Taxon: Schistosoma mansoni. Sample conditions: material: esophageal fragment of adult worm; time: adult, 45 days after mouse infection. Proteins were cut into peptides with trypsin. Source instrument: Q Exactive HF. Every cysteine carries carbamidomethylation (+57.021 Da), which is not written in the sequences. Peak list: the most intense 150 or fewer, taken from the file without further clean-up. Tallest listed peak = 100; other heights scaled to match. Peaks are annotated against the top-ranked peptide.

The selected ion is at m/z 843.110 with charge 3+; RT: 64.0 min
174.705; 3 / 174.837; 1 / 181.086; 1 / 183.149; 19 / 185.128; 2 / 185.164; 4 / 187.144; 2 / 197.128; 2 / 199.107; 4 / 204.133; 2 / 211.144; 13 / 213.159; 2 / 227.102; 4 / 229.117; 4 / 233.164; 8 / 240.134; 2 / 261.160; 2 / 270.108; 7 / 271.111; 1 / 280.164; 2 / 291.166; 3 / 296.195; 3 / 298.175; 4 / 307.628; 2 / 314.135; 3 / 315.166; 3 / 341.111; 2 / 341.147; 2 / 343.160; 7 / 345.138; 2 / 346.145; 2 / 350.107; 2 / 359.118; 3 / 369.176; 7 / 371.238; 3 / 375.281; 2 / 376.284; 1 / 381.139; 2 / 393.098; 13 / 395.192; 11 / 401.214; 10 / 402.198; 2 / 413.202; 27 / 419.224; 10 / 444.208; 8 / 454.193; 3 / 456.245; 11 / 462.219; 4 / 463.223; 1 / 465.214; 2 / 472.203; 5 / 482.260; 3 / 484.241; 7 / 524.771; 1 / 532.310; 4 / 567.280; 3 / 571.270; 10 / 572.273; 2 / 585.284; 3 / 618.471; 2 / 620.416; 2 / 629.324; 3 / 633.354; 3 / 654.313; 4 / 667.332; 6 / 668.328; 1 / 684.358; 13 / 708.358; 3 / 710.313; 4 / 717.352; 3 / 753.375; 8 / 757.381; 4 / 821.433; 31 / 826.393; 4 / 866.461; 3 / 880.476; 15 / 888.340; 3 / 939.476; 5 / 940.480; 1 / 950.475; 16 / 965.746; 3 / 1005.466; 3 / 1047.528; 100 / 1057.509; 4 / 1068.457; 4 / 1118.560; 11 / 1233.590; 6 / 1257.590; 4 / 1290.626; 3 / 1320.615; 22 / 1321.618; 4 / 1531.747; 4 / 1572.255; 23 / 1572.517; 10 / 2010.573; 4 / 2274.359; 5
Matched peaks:
1047.528  y10
821.433  y8
413.202  PLSD internal
1320.615  y13
183.149  PL-CO internal
950.475  y9
880.476  b8-H2O
684.358  b6
211.144  PL internal
1118.560  y11
456.245  b4
419.224  y4
401.214  y4-H2O
571.270  b5
484.241  PLSDA internal
343.160  VEN internal
1233.590  y12
667.332  b6-NH3
472.203  ENDI internal
185.164  a2
1321.618  y13 M+1
298.175  TVP internal
199.107  PE-CO internal
229.117  VE internal
227.102  PE internal
532.310  y5
314.135  PES internal
717.352  y14++
633.354  y6
291.166  y3
359.118  END internal
708.358  y14-H2O++
213.159  b2
280.164  TVP-H2O internal
572.273  b5 M+1
402.198  y4-NH3
341.111  END-H2O internal
197.128  VP internal
Potential peptides:
1. IVENDIITVPLSDAPESTTIQGSK - almost certain, 99%
Theoretical neutral mass: 2526.3065 Da
Explained intensity: 64%
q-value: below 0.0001
Protein: Exportin-1 (A0A3Q0KKU4)
Residues the ladder does not order: I1-V2, E3-N4, I7-P10, S17-T18, G22-K24
Probable second peptide in the scan: IFPAAELSEQISTAGTEASGTGNM(ox)K (3+, m/z 842.74): b2 261.160, y4 465.214, b6 629.324, y7 710.313, y11 1068.457